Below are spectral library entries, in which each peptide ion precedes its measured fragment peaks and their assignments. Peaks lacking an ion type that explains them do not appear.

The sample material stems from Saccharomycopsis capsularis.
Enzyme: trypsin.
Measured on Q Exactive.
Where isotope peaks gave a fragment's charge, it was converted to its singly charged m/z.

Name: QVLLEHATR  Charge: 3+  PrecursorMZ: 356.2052
101.071 7 (a1), 102.055 10 (imm E), 110.071 100 (imm H), 112.087 8 (imm R-NH3)
158.092 11 (y1-NH3), 175.118 43 (y1), 200.139 9 (a2), 210.122 21 (b2-H2O)
242.634 50 (y4++), 276.163 19 (y2), 307.154 6 (y5++), 323.207 26 (b3-H2O)
329.191 6 (y3-H2O), 347.202 63 (y3), 350.198 10 (prec-H2O+++), 351.699 4 (b6-H2O++)
380.191 4 (internal-LEH), 420.236 3 (y7++), 436.289 6 (b4-H2O), 484.260 56 (y4)
565.325 13 (b5-H2O), 595.291 31 (y5-H2O), 613.300 36 (y5), 726.384 22 (y6)
P(correct): 0.99

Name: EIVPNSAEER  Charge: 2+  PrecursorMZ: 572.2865
158.091 1 (y1-NH3), 175.118 8 (y1), 184.108 3 (internal-PN-CO), 197.127 8 (internal-VP)
212.102 6 (internal-PN), 215.138 49 (a2), 225.121 6 (b2-H2O), 243.133 35 (b2)
299.132 2 (internal-PNS), 304.159 9 (y2), 342.201 2 (b3), 392.678 3 (y7-H2O++)
433.204 2 (y3), 451.218 1 (y8++), 504.238 2 (y4), 591.271 7 (y5)
688.281 2 (y6-NH3), 705.309 14 (y6), 785.335 8 (y7-NH3), 802.362 100 (y7)
901.432 8 (y8)
P(correct): 0.99

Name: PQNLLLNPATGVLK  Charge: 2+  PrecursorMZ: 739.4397
101.072 9 (imm Q), 129.102 37 (y1-H2O), 130.086 18 (y1-NH3), 147.113 39 (y1)
198.123 26 (a2), 226.118 100 (b2), 242.187 4 (y2-H2O), 260.196 21 (y2)
270.145 7 (internal-PAT), 327.168 15 (internal-PATG), 340.161 80 (b3), 341.219 14 (internal-NLL)
356.194 5 (internal-QNL), 384.187 5 (internal-NPAT), 416.288 12 (y4), 426.234 14 (internal-PATGV)
436.220 13 (b4-NH3), 517.332 14 (y5), 538.333 8 (a5), 539.321 8 (internal-PATGVL)
549.304 12 (b5-NH3), 566.329 13 (b5), 685.421 66 (y7), 799.465 33 (y8)
912.548 49 (y9), 1025.634 32 (y10), 1252.752 16 (y12)
P(correct): 0.99